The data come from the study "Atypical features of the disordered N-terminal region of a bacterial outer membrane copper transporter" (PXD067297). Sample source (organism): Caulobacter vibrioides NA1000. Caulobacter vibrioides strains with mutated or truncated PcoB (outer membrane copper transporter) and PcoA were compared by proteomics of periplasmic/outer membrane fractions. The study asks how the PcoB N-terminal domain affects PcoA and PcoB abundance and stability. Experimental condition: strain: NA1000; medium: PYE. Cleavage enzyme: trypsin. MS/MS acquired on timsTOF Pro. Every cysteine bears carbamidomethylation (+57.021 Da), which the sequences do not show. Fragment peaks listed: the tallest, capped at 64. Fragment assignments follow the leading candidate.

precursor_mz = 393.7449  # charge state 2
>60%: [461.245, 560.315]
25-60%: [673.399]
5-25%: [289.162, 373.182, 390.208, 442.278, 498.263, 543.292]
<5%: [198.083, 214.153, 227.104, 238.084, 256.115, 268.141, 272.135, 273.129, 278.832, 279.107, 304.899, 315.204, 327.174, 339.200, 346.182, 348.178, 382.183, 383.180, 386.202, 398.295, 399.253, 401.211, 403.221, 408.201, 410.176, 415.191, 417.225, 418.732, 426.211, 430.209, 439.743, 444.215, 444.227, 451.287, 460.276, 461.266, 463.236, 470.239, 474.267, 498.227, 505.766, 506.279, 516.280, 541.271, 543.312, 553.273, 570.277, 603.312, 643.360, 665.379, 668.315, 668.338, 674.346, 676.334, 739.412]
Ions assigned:
* 272.135 = y3-NH3
* 289.162 = y3
* 373.182 = y4-NH3
* 390.208 = y4
* 444.215 = y5-NH3
* 461.245 = y5
* 543.292 = y6-NH3
* 560.315 = y6
* 673.399 = y7
Potential peptides:
- ILVATGGR, probable
Modified residues: none
Formula: C34H63N11O10
Mass error: -0.9 ppm
Explained intensity: 68%
Backbone bonds with an ion: 5 of 7